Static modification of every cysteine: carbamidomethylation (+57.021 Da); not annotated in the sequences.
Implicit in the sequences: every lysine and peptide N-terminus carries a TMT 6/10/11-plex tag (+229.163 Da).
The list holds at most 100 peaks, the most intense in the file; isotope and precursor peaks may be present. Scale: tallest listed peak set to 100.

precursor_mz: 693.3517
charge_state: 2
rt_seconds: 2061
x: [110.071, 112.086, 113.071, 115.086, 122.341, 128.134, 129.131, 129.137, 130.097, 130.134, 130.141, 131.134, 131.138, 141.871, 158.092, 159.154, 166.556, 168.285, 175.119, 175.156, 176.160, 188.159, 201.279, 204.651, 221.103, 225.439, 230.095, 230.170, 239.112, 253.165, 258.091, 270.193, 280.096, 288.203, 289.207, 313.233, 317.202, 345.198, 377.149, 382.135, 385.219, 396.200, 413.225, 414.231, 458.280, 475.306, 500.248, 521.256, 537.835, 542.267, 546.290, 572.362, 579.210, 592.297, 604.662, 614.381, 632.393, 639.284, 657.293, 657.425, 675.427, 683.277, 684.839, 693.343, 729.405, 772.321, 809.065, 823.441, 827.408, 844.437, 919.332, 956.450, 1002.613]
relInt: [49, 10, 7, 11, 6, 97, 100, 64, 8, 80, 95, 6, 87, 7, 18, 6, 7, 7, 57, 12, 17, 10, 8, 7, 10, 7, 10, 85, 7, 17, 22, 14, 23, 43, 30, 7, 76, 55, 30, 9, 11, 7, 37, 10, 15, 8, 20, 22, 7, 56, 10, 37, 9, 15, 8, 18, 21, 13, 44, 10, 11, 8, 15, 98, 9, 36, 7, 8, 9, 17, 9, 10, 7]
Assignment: DLRN[+0.9840]DEHTR
Reliability: confident, 99%
Mods: deamidation on N4
Chemical formula: C53[13C]4H93N18[15N]O21
Explained intensity: 69%
Protein's organism: Homo sapiens
Observed mass: 1384.689 Da
Order not shown by the fragments: H7-T8
Ions assigned:
175.119 y1
413.225 y3
542.267 y4
657.293 y5
772.321 y6
521.256 y8^2+
345.198 b1
458.280 b2
614.381 b3
729.405 b4
844.437 b5
158.092 y1-NH3
396.200 y3-NH3
639.284 y5-H2O
827.408 b5-NH3
956.450 b6-NH3
317.202 a1
684.839 precursor-NH3^2+
221.103 internal HT-H2O
239.112 internal HT
270.193 internal LR
382.135 internal DEH
385.219 internal LRN[+0.9840]
500.248 internal LRN[+0.9840]D
110.071 immonium H
112.086 immonium R-NH3
230.170 intact tag
128.134 reporter
129.131 reporter
129.137 reporter
130.134 reporter
130.141 reporter
131.134 reporter
131.138 reporter
414.231 y3 M+1

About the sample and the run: The sample comes from Homo sapiens. Recorded for this sample: strain: KKU-213; material: biliary tract cancer cells; extract: whole proteome. The digesting enzyme was trypsin. Measurements were performed with Q Exactive as the instrument.